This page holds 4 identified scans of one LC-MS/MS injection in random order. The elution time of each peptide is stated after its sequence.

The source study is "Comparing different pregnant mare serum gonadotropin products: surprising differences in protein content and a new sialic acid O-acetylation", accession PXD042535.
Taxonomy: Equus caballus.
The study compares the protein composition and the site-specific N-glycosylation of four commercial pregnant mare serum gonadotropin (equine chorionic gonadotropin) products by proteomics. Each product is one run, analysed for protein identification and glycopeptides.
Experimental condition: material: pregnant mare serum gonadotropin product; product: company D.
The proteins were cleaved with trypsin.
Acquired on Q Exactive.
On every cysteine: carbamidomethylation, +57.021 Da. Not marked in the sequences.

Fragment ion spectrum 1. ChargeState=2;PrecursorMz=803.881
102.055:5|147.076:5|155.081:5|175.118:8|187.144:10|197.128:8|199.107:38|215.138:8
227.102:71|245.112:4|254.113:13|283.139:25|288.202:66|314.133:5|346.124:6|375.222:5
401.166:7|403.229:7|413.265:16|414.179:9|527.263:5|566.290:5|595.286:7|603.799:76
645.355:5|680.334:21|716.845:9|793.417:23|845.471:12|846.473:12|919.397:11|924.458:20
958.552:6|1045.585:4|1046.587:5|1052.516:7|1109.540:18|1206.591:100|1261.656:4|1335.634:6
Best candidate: SSPEPGQMLNYDLR, probability 99%
Peak annotations:
102.055 → immonium E
147.076 → a2
155.081 → internal PG
175.118 → y1
199.107 → internal PE-CO
227.102 → internal PE
254.113 → b3-H2O
283.139 → internal PGQ
288.202 → y2
314.133 → internal SPE
401.166 → b4
403.229 → y3
414.179 → internal PGQM
527.263 → internal PGQML
566.290 → y4
595.286 → y10-NH3^2
603.799 → y10^2
680.334 → y5
716.845 → y12^2
793.417 → y6
924.458 → y7
1052.516 → y8
1109.540 → y9
1206.591 → y10
1335.634 → y11
RT (min): 75.6

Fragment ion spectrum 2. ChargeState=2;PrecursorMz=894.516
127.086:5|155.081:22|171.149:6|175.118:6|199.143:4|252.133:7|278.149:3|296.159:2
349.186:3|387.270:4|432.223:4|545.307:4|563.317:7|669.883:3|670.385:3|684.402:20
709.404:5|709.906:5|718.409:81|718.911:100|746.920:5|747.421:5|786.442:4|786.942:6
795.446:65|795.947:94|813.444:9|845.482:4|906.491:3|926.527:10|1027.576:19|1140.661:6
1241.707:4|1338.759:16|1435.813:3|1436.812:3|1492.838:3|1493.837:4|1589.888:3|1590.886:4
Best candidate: VVPGPPTLTLEPAELVR, probability 99%
Peak annotations:
127.086 → internal PG-CO
155.081 → internal PG
171.149 → a2
175.118 → y1
199.143 → b2
252.133 → internal PGP
278.149 → internal PPT-H2O
296.159 → internal PPT
349.186 → internal PGPP
387.270 → y3
563.317 → internal PGPPTL
669.883 → y12^2
670.385 → y12^2 13C
684.402 → y6
709.404 → y13-H2O^2
709.906 → y13-H2O^2 13C
718.409 → y13^2
718.911 → y13^2 13C
746.920 → y14^2
747.421 → y14^2 13C
786.442 → y15-H2O^2
786.942 → y15-H2O^2 13C
795.446 → y15^2
795.947 → y15^2 13C
813.444 → y7
926.527 → y8
1027.576 → y9
1140.661 → y10
1241.707 → y11
1338.759 → y12
1435.813 → y13
1436.812 → y13 13C
1492.838 → y14
1493.837 → y14 13C
1589.888 → y15
1590.886 → y15 13C
RT (min): 95.2

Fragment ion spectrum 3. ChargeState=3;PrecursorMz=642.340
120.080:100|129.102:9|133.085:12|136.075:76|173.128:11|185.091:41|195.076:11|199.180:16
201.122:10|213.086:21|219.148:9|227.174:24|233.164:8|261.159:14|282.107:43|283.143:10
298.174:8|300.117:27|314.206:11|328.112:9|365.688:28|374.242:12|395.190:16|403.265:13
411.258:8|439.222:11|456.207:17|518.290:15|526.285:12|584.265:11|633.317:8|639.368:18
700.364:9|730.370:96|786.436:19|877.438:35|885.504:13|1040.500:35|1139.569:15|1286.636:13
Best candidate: DPSIILFVYFPDDKQK, probability 99%
Peak annotations:
120.080 → immonium F
129.102 → y1-H2O
136.075 → immonium Y
173.128 → internal SI-CO
185.091 → a2
195.076 → b2-H2O
199.180 → internal II-CO
201.122 → internal SI
213.086 → b2
227.174 → internal II
233.164 → internal LF-CO
261.159 → internal LF
282.107 → b3-H2O
298.174 → internal PSI
300.117 → b3
314.206 → internal SII
328.112 → internal PDD
365.688 → y6^2
374.242 → internal ILF
395.190 → b4-H2O
403.265 → y3
411.258 → internal PSII
439.222 → y7^2
456.207 → internal PDDK
518.290 → y4
526.285 → b5
584.265 → internal PDDKQ
633.317 → y5
639.368 → b6
700.364 → y11^2
730.370 → y6
786.436 → b7
877.438 → y7
885.504 → b8
1040.500 → y8
1139.569 → y9
1286.636 → y10
RT (min): 98.8

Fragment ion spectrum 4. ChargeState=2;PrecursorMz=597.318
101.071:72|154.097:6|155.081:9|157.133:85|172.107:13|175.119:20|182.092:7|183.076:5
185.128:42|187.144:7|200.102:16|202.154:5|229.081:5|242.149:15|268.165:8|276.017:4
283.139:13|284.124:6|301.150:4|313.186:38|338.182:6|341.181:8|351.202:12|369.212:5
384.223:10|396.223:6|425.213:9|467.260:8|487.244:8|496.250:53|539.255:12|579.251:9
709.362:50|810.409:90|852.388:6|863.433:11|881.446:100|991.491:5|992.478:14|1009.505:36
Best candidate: ALQATIGNSYR, probability 99%
Peak annotations:
101.071 → immonium Q
157.133 → a2
172.107 → internal QA-CO
175.119 → y1
185.128 → b2
200.102 → internal QA
242.149 → internal LQ
283.139 → internal QAT-H2O
301.150 → internal QAT
313.186 → b3
338.182 → y2
384.223 → b4
425.213 → y3
467.260 → b5-H2O
496.250 → y9-H2O^2
539.255 → y4
579.251 → y5-NH3
709.362 → y6
810.409 → y7
863.433 → y8-H2O
881.446 → y8
991.491 → y9-H2O
992.478 → y9-NH3
1009.505 → y9
RT (min): 51.9